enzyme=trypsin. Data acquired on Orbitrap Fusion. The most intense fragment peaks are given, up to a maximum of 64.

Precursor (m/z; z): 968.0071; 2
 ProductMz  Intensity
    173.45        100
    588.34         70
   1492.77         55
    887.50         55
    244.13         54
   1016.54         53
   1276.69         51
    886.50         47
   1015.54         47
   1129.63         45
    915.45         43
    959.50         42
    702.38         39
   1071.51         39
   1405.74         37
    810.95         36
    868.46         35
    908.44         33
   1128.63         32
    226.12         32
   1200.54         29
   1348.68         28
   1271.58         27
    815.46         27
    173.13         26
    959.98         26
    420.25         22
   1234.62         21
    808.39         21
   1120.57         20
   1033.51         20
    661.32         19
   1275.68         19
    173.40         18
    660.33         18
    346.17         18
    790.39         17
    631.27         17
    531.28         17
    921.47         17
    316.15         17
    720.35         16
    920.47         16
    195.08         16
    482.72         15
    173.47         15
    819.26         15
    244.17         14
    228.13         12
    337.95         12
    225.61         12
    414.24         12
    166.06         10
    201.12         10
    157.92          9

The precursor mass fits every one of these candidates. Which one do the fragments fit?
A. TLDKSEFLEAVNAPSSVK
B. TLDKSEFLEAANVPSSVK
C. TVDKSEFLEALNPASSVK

Pick C, TVDKSEFLEALNPASSVK.

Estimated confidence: secure, 99%
Fragment matches: 173.13 a(2), 201.12 b(2), 316.15 b(3), 420.25 y(4), 531.28 b(5), 588.34 y(6), 660.33 b(6), 702.38 y(7), 815.46 y(8), 886.50 y(9), 920.47 b(8), 921.47 b(8) 13C, 959.50 p-NH3²⁺, 1015.54 y(10), 1016.54 y(10) 13C, 1120.57 b(10), 1128.63 y(11), 1129.63 y(11) 13C, 1275.68 y(12)